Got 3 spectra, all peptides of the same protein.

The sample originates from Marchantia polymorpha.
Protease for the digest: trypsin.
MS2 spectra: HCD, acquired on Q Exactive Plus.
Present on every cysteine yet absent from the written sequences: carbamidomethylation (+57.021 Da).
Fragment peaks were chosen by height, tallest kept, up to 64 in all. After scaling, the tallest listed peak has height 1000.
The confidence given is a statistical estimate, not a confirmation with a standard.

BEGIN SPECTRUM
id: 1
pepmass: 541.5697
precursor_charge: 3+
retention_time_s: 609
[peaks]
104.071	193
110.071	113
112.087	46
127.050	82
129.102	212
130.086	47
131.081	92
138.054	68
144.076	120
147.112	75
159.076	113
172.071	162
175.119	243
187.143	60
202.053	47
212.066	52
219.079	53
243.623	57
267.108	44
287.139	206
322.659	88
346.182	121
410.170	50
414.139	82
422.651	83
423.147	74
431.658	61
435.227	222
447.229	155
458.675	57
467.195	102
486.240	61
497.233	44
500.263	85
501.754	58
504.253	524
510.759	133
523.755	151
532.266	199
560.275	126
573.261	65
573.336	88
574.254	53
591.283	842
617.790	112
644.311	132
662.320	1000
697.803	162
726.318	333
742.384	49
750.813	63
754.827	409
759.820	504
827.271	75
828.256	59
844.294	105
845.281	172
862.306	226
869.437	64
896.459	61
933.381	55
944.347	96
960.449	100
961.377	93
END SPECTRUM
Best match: NGGCDRDSVASGTGNR (99%)
Peaks accounted for: 662.320 [y7+], 591.283 [y6+], 504.253 [y5+], 754.827 [y15++], 726.318 [y14++], 175.119 [y1+], 862.306 [b8+], 287.139 [y6-H2O++], 845.281 [b8-NH3+], 697.803 [y13++], 172.071 [b2+], 447.229 [y4+], 644.311 [y7-H2O+], 560.275 [y11++], 346.182 [y3+], 144.076 [a2+], 159.076 [int. AS], 617.790 [y12++], 844.294 [b8-H2O+], 944.347 [b9-NH3+], 961.377 [b9+], 131.081 [int. AS-CO], 322.659 [y7-H2O++], 422.651 [b8-H2O++], 423.147 [b8-NH3++], 431.658 [b8++], 486.240 [y5-H2O+], 243.623 [y5-H2O++], 933.381 [a9+], 574.254 [y6-NH3+], 212.066 [b3-NH3+], 112.087 [R-NH3 immonium]

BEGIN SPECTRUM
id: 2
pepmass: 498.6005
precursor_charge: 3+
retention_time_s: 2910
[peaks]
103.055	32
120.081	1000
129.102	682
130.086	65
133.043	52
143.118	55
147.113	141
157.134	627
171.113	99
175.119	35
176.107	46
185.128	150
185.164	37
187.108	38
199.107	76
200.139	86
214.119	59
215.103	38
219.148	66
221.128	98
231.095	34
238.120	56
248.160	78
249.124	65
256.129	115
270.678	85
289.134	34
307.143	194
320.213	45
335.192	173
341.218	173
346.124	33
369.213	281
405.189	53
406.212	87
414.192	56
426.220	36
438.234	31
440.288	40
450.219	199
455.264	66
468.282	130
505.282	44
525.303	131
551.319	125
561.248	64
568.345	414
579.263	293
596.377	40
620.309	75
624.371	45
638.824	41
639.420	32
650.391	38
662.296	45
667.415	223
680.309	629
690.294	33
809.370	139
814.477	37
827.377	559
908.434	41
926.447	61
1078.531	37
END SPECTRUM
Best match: AKPTGLVFTEDSTK (99%)
Peaks accounted for: 120.081 [F immonium], 129.102 [y1-H2O+], 680.309 [y6+], 827.377 [y7+], 568.345 [b6+], 579.263 [y5+], 369.213 [int. PTGL], 667.415 [b7+], 450.219 [y4+], 335.192 [y3+], 147.113 [y1+], 809.370 [y7-H2O+], 468.282 [int. PTGLV], 551.319 [b6-NH3+], 256.129 [int. PTG], 171.113 [int. GL], 221.128 [int. FT-CO], 200.139 [b2+], 248.160 [y2+], 199.107 [int. PT], 455.264 [b5+], 249.124 [int. FT], 130.086 [y1-NH3+], 561.248 [y5-H2O+], 926.447 [y8+], 414.192 [y7++], 238.120 [int. PTG-H2O], 143.118 [int. GL-CO], 405.189 [y7-H2O++], 662.296 [y6-H2O+], 908.434 [y8-H2O+], 638.824 [y12-H2O++], 650.391 [b7-NH3+], 814.477 [b8+], 1078.531 [y10-H2O+], 231.095 [int. TE], 346.124 [int. TED], 639.420 [a7+], 438.234 [b5-NH3+]

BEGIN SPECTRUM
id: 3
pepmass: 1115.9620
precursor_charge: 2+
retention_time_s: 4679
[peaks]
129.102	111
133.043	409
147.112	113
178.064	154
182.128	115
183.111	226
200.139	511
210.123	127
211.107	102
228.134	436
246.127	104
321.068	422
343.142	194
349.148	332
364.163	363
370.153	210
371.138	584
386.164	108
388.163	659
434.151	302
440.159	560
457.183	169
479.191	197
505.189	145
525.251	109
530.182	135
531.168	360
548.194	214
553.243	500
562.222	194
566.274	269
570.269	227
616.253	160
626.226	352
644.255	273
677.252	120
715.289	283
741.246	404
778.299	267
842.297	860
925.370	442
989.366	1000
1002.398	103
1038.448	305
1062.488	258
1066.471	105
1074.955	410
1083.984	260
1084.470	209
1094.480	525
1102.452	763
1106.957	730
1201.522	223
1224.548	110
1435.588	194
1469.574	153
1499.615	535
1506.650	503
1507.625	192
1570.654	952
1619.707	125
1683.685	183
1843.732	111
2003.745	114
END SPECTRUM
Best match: [-17.0265]-QVCCIANGGSVLFTDM[+15.9949]DGCK (99%)
Peaks accounted for: 989.366 [y8+], 1570.654 [y15-NH3+], 842.297 [y7+], 1102.452 [y9+], 1106.957 [parent-H2O++], 371.138 [b3+], 1499.615 [y14-NH3+], 925.370 [b9-H2O+], 321.068 [int. CC], 133.043 [C(cam) immonium], 741.246 [y6+], 364.163 [y3+], 531.168 [b4+], 626.226 [y5+], 1038.448 [y9-CH4SO+], 434.151 [int. CCI], 715.289 [b6+], 644.255 [b5+], 778.299 [y7-CH4SO+], 183.111 [a2+], 1201.522 [y10+], 479.191 [y4+], 343.142 [a3+], 616.253 [a5+], 505.189 [int. CCIA], 677.252 [y6-CH4SO+], 147.112 [y1+], 129.102 [y1-H2O+], 1224.548 [b12-H2O+], 1002.398 [y18-NH3++], 211.107 [b2+]

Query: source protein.
Uncharacterized protein (AXG93_2193s1040, A0A176VRI4).

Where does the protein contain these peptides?
QVCCIANGGSVLFTDMDGCK (52-71), NGGCDRDSVASGTGNR (78-93), AKPTGLVFTEDSTK (129-142).

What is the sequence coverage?
The protein has 322 residues and they cover 50 of them (16%).